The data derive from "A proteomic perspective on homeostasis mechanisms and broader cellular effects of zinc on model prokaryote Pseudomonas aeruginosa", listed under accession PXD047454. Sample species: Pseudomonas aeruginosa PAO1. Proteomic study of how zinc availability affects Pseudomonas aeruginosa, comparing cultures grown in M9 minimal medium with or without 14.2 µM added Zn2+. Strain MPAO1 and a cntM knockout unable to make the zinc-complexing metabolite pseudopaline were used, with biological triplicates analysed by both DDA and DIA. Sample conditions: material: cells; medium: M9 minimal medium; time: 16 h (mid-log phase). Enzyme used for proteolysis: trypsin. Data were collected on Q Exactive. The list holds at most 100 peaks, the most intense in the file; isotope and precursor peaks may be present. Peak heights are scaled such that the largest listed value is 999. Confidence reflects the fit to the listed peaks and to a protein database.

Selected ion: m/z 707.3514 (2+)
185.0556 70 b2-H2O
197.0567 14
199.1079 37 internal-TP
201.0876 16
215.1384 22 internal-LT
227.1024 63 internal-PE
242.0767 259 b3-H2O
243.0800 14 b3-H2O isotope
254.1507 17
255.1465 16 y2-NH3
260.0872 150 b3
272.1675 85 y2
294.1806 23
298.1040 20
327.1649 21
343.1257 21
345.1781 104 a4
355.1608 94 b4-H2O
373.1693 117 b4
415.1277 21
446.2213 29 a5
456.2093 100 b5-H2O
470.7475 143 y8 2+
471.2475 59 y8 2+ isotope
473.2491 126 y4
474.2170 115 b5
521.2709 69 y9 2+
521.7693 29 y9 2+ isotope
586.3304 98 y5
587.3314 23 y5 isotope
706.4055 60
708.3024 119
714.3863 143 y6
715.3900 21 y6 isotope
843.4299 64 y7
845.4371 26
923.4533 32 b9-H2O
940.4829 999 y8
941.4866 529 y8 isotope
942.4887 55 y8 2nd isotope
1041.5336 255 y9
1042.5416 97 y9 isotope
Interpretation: DSGLTPEQISNPR
Conf.: 0.99
Formula: C58H96N18O23 | Share of listed intensity explained: 92% | Cleavages seen: 8 of 12 | Protein: 3-oxoacyl-[acyl-carrier-protein] synthase 1 (fabB, Q02K94) | Protein positions: 85-97 | Taxon: Pseudomonas aeruginosa | Neutral mass: 1412.688 Da